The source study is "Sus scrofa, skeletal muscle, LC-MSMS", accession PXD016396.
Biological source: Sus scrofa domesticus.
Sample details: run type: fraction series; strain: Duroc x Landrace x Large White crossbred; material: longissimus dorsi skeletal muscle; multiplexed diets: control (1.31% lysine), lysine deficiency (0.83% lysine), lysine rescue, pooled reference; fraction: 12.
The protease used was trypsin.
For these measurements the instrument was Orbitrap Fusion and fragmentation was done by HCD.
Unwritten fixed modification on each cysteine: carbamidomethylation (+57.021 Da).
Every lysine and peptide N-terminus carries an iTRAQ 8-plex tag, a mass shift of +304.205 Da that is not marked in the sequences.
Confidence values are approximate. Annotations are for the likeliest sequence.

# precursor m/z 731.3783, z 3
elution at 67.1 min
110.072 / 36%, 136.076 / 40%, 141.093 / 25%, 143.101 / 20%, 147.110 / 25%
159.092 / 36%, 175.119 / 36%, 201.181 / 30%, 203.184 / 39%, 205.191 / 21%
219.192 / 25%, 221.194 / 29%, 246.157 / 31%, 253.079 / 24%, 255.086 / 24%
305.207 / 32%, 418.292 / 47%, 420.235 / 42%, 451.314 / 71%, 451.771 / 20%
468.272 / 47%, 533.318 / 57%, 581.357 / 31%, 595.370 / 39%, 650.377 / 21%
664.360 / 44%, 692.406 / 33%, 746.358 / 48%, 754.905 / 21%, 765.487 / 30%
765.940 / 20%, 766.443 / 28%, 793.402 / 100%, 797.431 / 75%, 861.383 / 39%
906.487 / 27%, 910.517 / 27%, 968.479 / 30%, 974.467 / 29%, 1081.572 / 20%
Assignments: y1 = 175.119, y2 = 246.157, y6 = 746.358, y7 = 861.383, y8 = 974.467, b1 = 420.235, b2 = 533.318, b3 = 664.360, b4 = 793.402, b5 = 906.487, imm. H = 110.072
Shortlist:
  DLMELQALIDSHFEAR: 99%
Monoisotopic mass: 2191.1250 Da | Error: -5.4 ppm | Matched intensity: 35% | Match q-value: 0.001 | Source protein: Troponin T, fast skeletal muscle (TNNT3, Q75NG9) | Protein's organism: Sus scrofa | Observed mass: 2191.113 Da